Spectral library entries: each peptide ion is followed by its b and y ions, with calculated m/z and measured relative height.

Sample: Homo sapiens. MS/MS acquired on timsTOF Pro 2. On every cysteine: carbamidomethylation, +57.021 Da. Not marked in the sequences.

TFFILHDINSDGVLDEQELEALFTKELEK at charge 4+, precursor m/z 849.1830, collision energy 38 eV
249.123	574	b2
389.239	231	y3
396.192	527	b3
437.727	416	b7++
504.292	231	y8++
518.282	259	y4
551.290	342	b9++
622.360	629	b5
646.377	102	y5
660.874	185	y11++
725.395	870	y12++
747.425	351	y6
759.419	111	b6
789.425	231	y13++
853.946	537	y14++
874.446	500	b7
894.493	333	y7
911.459	462	y15++
968.002	462	y16++
987.530	92	b8
1007.577	638	y8
1046.046	999	y18++
1078.614	389	y9
1101.573	240	b9
1103.560	398	y19++
1147.076	213	y20++
1188.605	240	b10
1204.097	361	y21++
1207.657	296	y10
1320.741	204	y11
1360.653	92	b12
1449.784	92	y12
1459.722	92	b13

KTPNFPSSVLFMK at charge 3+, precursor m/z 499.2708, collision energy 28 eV
425.222	999	y3
441.246	256	b4
538.306	256	y4
588.314	906	b5
724.406	302	y6
811.438	279	y7

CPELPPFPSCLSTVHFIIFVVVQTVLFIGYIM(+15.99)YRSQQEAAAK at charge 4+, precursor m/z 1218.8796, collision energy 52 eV
387.133	999	b3
500.217	797	b4
617.325	281	y6
787.885	539	y13++
946.472	651	y16++
1103.072	281	y19++
1216.636	348	y21++
1266.170	247	y22++
1389.238	112	y24++

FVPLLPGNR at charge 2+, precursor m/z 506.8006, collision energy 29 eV
344.197	194	b3
346.183	47	y3
443.236	999	y4
556.320	680	y5
669.404	198	y6
766.457	715	y7

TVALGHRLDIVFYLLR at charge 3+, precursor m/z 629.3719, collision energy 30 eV
482.272	614	b9++
538.814	535	b10++
564.350	561	y4
588.348	88	b11++
711.419	88	y5
722.925	254	y11++
751.436	579	y12++
807.978	902	y13++
810.487	175	y6
843.496	999	y14++
893.030	193	y15++
1038.598	175	y8
1076.621	421	b10
1151.682	114	y9

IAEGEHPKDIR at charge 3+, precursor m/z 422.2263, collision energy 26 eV
288.203	907	y2
383.222	351	y6++
403.230	236	y3
476.254	328	y8++
531.325	420	y4
540.775	275	y9++
576.294	76	y10++
628.378	999	y5
765.437	92	y6
951.501	168	y8
977.469	76	b9
1080.543	183	y9

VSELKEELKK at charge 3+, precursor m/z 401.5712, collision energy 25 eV
275.208	467	y2
316.150	112	b3
387.740	243	y6++
388.292	233	y3
444.282	495	y7++
508.803	523	y8++
517.334	476	y4
552.319	999	y9++
646.377	878	y5
686.372	308	b6
774.472	616	y6
887.556	93	y7

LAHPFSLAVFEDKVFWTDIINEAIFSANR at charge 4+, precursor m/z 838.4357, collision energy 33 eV
289.162	108	y2
322.187	176	b3
354.195	105	y6++
360.199	200	y3
419.240	37	b4
447.231	261	y4
454.235	301	y8++
468.769	180	b9++
511.257	132	y9++
542.303	78	b10++
567.799	85	y10++
594.299	999	y5
606.824	176	b11++
653.341	102	b6
707.383	562	y6
766.425	149	b7
777.919	108	b14++
778.421	284	y7
837.462	156	b8
851.454	186	b15++
907.463	176	y8
936.530	37	b9
944.493	34	b16++
948.486	163	y16++
995.017	71	b17++
1021.506	119	y9
1052.531	349	b18++
1109.073	173	b19++
1134.568	135	y19++
1134.590	132	y10
1165.615	159	b20++
1212.641	71	b11
1222.636	237	b21++
1287.157	75	b22++
1322.676	81	b23++

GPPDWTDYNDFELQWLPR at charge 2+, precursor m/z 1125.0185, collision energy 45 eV
272.172	999	y2
385.256	742	y3
553.241	459	b5
571.335	472	y4
654.288	378	b6
699.394	149	y5
812.478	283	y6
932.378	175	b8
1088.589	162	y8
1161.448	810	b10
1317.659	472	y10
1480.722	162	y11
1595.749	149	y12
1696.797	230	y13

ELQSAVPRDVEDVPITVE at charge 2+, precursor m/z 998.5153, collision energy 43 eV
247.129	319	y2
348.177	711	y3
371.193	227	b3
458.225	258	b4
529.262	494	b5
558.313	999	y5
628.330	711	b6
1000.520	247	y9
1095.579	103	b10
1224.622	350	b11
1271.648	227	y11
1339.649	237	b12
1368.701	103	y12
1438.717	556	b13
1648.854	309	b15

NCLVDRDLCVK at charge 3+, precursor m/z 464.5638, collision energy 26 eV
246.181	201	y2
395.716	149	y6++
406.212	182	y3
453.229	539	y7++
502.763	999	y8++
519.296	214	y4
559.305	474	y9++
634.323	298	y5
639.321	409	y10++
1004.519	84	y8

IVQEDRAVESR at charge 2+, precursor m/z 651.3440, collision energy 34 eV
262.151	958	y2
391.194	856	y3
490.262	224	y4
561.299	550	y5
717.400	632	y6
741.389	693	b6
1040.537	999	b9
1127.569	224	b10